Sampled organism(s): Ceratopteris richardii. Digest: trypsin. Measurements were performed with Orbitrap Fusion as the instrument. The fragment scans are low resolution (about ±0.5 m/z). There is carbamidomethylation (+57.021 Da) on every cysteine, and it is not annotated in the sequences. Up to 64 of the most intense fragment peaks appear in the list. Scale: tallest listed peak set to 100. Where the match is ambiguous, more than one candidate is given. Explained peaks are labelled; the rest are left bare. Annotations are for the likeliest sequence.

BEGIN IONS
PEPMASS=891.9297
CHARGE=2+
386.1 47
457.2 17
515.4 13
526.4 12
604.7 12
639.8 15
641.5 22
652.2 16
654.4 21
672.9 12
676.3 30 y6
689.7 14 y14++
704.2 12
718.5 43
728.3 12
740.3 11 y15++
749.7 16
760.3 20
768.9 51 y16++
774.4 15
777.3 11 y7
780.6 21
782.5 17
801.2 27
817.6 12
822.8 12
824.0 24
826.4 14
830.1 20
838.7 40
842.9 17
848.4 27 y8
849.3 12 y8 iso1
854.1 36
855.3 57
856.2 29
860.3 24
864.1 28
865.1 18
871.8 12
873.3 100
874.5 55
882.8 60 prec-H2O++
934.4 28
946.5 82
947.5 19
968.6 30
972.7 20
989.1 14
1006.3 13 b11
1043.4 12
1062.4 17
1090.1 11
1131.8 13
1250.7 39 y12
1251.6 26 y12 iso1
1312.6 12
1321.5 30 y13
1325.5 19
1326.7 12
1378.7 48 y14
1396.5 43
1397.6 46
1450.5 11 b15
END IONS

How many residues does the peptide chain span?
It has 18 residues.

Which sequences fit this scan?
VFGTGAGSEEATTLEASR
Posterior probability: 0.99

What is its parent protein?
Serine/threonine-protein phosphatase 2A 55 kDa regulatory subunit B (KP509_36G055800, A0A8T2QCQ3), residues 430 to 447.